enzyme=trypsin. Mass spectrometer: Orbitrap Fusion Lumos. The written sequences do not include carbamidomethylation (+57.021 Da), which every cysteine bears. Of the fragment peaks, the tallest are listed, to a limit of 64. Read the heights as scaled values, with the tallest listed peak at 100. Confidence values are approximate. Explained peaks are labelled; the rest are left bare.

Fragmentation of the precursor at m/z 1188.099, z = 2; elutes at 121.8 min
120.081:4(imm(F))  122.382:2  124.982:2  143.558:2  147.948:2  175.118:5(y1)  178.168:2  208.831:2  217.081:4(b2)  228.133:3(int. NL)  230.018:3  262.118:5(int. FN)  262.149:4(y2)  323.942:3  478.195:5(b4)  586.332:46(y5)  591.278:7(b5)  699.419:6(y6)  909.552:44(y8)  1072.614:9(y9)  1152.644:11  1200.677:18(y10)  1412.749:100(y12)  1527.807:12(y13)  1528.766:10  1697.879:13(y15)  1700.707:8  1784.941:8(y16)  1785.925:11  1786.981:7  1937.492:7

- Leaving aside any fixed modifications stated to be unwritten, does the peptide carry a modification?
  None.

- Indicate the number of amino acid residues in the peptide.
  Its length is 21 residues.

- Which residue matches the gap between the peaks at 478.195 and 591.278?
  That is a gap of 113.083, so it matches leucine or isoleucine (L/I) (residue mass 113.084).

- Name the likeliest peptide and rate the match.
  SEFNLSGLDPDQYPLLPQVSR
Certainty: 0.99

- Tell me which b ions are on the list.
  b2, b4 and b5.

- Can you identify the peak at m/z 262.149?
  m/z 262.149 is assigned as y2, that is, the last 2 residues (SR), charge 1+.